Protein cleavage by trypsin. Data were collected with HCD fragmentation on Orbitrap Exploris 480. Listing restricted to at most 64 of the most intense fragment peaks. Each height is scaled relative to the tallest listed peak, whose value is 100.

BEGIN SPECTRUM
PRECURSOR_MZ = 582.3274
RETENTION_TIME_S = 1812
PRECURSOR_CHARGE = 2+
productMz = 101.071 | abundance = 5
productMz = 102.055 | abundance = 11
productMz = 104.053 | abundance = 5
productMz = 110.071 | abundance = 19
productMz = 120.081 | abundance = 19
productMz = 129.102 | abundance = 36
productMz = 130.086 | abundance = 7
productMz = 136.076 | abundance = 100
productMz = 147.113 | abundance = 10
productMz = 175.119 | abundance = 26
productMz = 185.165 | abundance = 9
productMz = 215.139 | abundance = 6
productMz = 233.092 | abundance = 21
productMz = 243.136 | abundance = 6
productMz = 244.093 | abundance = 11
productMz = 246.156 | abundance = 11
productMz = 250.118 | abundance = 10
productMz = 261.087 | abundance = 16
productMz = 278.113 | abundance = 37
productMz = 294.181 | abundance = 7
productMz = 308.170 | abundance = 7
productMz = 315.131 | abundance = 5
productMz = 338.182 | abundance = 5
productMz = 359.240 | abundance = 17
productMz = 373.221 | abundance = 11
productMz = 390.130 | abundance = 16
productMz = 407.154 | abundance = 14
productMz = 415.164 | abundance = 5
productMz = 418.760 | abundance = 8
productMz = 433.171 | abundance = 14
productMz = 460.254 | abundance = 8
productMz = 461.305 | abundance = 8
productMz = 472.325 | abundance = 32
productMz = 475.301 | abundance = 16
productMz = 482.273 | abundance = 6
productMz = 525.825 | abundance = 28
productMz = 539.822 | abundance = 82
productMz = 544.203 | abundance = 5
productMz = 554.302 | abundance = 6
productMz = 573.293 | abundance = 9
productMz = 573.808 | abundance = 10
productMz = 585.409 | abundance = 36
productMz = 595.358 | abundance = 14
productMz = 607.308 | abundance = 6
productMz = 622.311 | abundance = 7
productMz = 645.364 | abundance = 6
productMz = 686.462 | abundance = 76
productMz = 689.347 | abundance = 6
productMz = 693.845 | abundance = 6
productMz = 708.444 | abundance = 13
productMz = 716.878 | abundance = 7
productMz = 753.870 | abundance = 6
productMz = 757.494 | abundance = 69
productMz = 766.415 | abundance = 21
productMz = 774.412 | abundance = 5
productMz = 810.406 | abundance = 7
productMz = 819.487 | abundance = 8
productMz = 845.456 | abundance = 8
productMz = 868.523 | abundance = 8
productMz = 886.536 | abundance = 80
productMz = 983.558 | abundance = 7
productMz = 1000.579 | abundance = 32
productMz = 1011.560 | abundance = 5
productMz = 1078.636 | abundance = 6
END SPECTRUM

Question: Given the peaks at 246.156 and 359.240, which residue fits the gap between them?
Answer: The step is 113.084; leucine or isoleucine (L/I) has residue mass 113.084 and matches it.

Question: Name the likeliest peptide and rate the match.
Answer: YNEATLLLAR (prob. 99%)

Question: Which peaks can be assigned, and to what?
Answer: 102.055 Imm-E, 136.076 Imm-Y, 175.119 y1, 215.139 int. TL, 244.093 int. NE, 246.156 y2, 250.118 a2, 261.087 b2-NH3, 278.113 b2, 315.131 int. NEA, 359.240 y3, 390.130 b3-NH3, 407.154 b3, 472.325 y4, 573.808 precursor-NH3(2+), 585.409 y5, 686.462 y6, 757.494 y7, 868.523 y8-H2O, 886.536 y8, 983.558 y9-NH3, 1000.579 y9

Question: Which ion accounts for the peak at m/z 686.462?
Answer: That peak, m/z 686.462, is y6: the last 6 residues (TLLLAR), charge 1+.

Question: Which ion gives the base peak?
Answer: mz=136.076; ion=Imm-Y; description=the immonium ion of tyrosine

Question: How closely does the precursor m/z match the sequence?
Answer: Theoretical m/z = 582.3246, thus error = +4.8 ppm.

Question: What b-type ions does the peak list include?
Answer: b2 and b3.